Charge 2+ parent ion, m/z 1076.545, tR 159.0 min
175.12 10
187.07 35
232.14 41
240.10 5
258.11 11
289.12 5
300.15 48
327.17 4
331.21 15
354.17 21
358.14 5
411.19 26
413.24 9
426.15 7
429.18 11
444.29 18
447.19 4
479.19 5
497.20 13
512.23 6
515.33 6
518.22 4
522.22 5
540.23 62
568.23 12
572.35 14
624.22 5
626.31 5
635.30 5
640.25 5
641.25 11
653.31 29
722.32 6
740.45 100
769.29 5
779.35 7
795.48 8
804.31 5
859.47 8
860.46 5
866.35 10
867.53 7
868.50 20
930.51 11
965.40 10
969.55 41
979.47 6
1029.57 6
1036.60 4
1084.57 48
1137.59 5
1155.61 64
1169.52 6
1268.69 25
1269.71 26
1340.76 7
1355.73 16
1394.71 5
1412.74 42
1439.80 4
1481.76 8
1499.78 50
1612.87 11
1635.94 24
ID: (pyro)-QELGELSGSLADTQPAGALVGR
Probability: 0.99
Calculated mass: 2151.0808 Da | Bonds covered: 18 of 21 | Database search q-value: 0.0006 | Organism: Chlamydomonas reinhardtii | Neutral mass: 2151.075 Da | Order taken from the database: Q1-L3, P15-A16
Identified fragments:
175.12 y1
232.14 y2
331.21 y3
444.29 y4
515.33 y5
572.35 y6
740.45 y8
868.50 y9
969.55 y10
1084.57 y11
1155.61 y12
1268.69 y13
1355.73 y14
1412.74 y15
1499.78 y16
1612.87 y17
354.17 b3
411.19 b4
540.23 b5
653.31 b6
1481.76 y16-H2O
522.22 b5-H2O
635.30 b6-H2O
779.35 b8-H2O
979.47 b10-H2O
512.23 a5
187.07 internal GE
300.15 internal ELG
327.17 internal TQP
413.24 internal LGEL
1269.71 y13 13C

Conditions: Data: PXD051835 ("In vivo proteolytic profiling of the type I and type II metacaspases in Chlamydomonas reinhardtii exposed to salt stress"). Organism of origin: Chlamydomonas reinhardtii. Cell lysis, protein N-termini and lysines butyrylated with light (wild type) or heavy 13C4 (mutant) NHS-butyrate, 1:1 mixing, ArgC-like trypsin digestion, SCX N-terminal peptide enrichment, methionine oxidation; nanoLC C18, Q Exactive HF DDA top-8. Recorded for this sample: material: cells; extract: N-terminal peptides enriched by strong cation exchange; mix: wild type (light label) and metacaspase mutant (heavy label). Proteins were proteolysed with trypsin. Precursors were fragmented using HCD; instrument: Q Exactive HF.